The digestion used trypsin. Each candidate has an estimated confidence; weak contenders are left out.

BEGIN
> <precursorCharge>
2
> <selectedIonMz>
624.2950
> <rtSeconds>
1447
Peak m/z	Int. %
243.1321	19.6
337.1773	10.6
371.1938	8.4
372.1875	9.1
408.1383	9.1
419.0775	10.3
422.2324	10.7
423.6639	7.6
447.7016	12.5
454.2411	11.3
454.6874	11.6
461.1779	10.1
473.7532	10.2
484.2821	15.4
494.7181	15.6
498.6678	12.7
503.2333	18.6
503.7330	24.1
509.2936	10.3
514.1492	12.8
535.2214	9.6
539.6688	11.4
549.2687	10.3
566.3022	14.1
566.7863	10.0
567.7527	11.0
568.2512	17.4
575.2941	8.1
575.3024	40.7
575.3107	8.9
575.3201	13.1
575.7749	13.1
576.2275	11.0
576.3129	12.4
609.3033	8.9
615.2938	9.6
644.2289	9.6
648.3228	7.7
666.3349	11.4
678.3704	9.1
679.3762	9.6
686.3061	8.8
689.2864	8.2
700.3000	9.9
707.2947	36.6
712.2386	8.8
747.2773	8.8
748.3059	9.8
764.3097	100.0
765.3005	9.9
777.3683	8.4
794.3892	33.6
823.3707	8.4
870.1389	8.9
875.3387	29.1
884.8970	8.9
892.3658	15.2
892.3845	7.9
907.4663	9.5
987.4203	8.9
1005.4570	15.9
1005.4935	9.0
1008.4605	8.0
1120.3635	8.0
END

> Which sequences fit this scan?
LELQGPRGS(ph)PN (prob. 95%)

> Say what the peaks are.
y7 (764.3097) | parent-H3PO4^2+ (575.3024) | y6 (707.2947) | y8-H3PO4 (794.3892) | y8-NH3 (875.3387) | b2 (243.1321) | y9^2+ (503.2333) | y9 (1005.4570) | y9-NH3^2+ (494.7181) | b4 (484.2821) | y8 (892.3658) | y7-H3PO4 (666.3349) | y9-H3PO4^2+ (454.2411) | y10^2+ (567.7527) | b10-H2O^2+ (549.2687) | parent-H2O^2+ (615.2938) | y9-H3PO4 (907.4663) | y6-H3PO4 (609.3033) | y7-NH3 (747.2773) | int. ELQ (371.1938) | y6-H2O (689.2864)

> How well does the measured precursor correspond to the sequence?
The computed m/z is 624.2926; the error is therefore +3.8 ppm.

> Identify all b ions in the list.
b2 and b4.

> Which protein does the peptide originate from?
Nucleolin (NCL, P19338), residues 555 to 565.

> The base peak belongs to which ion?
For m/z 764.3097, the assignment is y7: the last 7 residues (GPRGSPN), charge 1+.